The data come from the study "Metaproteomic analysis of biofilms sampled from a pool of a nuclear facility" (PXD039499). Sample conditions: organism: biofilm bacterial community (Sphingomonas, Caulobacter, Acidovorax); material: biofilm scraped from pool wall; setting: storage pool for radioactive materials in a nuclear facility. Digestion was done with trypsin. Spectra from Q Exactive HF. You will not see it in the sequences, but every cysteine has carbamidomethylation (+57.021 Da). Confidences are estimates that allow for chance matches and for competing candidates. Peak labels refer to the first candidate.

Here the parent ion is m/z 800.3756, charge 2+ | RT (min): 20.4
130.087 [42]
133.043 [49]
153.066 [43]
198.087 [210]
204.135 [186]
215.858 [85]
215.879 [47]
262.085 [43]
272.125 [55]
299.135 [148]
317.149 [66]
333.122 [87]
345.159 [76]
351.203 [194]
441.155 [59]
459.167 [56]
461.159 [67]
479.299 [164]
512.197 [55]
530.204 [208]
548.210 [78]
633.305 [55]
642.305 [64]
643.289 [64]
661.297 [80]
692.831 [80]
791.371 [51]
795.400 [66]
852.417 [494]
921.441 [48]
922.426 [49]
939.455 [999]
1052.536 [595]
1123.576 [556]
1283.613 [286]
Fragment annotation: 130.09 [y1-NH3], 133.04 [immonium C(cam)], 198.09 [b3-H2O], 204.14 [y2], 262.09 [internal-TC], 299.14 [b4-H2O], 317.15 [b4], 333.12 [internal-ATC], 345.16 [internal-CAL], 351.20 [y3], 459.17 [b5-H2O], 479.30 [y4], 530.20 [b6-H2O], 548.21 [b6], 633.31 [y12-H2O^2+], 642.31 [y12^2+], 643.29 [b7-H2O], 661.30 [b7], 692.83 [y13^2+], 791.37 [precursor-H2O^2+], 795.40 [y7], 852.42 [y8], 921.44 [y9-H2O], 922.43 [y9-NH3], 939.46 [y9], 1052.54 [y10], 1123.58 [y11], 1283.61 [y12]
Sequence: GSATCALSGSNDKFGK
Probability: 99%
Modified residues: only the fixed ones | Molecular formula: C65H106N20O25S | Share of listed intensity explained: 93% | Backbone bonds with an ion: 10 of 15 | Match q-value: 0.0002 | Order taken from the database: G1-A3, S10-D12, G15-K16